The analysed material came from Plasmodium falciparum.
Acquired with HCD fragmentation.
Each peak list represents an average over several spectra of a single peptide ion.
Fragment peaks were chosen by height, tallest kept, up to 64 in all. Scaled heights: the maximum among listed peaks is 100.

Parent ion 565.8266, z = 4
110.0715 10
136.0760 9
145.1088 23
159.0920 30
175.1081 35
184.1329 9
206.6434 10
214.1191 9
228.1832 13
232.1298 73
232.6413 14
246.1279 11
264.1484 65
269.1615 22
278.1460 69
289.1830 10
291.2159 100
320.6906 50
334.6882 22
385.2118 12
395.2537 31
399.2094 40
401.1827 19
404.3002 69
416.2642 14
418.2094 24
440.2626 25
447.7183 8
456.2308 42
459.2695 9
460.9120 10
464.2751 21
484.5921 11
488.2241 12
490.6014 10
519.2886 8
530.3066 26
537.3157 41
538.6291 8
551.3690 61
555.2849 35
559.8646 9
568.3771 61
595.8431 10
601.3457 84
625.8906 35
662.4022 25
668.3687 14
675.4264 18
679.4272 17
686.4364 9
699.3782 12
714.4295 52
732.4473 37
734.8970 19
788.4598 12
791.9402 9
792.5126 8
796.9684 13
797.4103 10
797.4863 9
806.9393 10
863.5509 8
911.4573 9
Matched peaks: y1 291.2159; internal NVDK(itraq4) 601.3457; y2 404.3002; b3++ 278.1460; y3 551.3690; y7++ 568.3771; b6++ 456.2308; b5++ 399.2094; y10++ 732.4473; y8++ 625.8906; b3 555.2849; b2 395.2537; y4-NH3 662.4022; cleaved tag 145.1088; b4++ 334.6882; b10++ 734.8970; y9++ 675.4264; y4 679.4272; b4 668.3687; y11++ 796.9684; y11-NH3++ 788.4598; b9++ 699.3782; imm H 110.0715; b5 797.4103; internal NV 214.1191; internal DK(itraq4)A 459.2695; y7-NH3++ 559.8646; b6 911.4573; y6 863.5509; y5 792.5126; b6-NH3++ 447.7183
First choice: (itraq4)-IHC(cam)LENVDK(itraq4)ALQFLK(itraq4)
Est. probability: 99%
Alternative assignments: none
Mods: an iTRAQ 4-plex tag on the N-terminus, carbamidomethylation on C3, an iTRAQ 4-plex tag on K9 and an iTRAQ 4-plex tag on K15
Formula: C94[13C]9H170N25[15N]3O26S
Bond coverage: 13 of 14
Order taken from the database: I1-H2